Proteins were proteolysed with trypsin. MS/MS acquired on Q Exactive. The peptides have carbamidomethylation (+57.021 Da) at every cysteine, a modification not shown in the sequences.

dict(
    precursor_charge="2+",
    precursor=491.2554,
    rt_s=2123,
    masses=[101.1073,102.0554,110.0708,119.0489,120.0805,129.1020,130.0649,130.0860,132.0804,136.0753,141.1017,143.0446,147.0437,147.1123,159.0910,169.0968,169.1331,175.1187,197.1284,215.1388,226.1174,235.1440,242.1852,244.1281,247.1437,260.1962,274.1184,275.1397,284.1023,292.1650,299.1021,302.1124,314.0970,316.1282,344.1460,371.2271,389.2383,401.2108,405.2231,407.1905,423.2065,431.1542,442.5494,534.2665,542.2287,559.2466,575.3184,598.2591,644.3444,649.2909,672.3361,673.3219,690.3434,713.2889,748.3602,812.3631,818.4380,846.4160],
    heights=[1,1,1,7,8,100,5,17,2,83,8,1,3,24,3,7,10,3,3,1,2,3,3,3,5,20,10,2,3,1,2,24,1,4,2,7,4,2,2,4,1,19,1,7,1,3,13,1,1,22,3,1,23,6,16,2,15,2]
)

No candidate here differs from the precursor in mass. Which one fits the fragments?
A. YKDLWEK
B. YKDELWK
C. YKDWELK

YKDWELK, candidate C.

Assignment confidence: almost certain, 99%
Marked peaks: [(101.1073, "imm. K"), (102.0554, "imm. E"), (129.1020, "y1-H2O"), (130.0860, "y1-NH3"), (136.0753, "imm. Y"), (147.1123, "y1"), (159.0910, "imm. W"), (242.1852, "y2-H2O"), (244.1281, "int(KD)"), (260.1962, "y2"), (274.1184, "int(DW-CO)"), (275.1397, "b2-NH3"), (292.1650, "b2"), (302.1124, "int(DW)"), (316.1282, "int(WE)"), (371.2271, "y3-H2O"), (389.2383, "y3"), (401.2108, "y6-NH3++"), (407.1905, "b3"), (431.1542, "int(DWE)"), (559.2466, "int(KDWE)"), (575.3184, "y4"), (672.3361, "y5-H2O"), (673.3219, "y5-NH3"), (690.3434, "y5"), (818.4380, "y6")]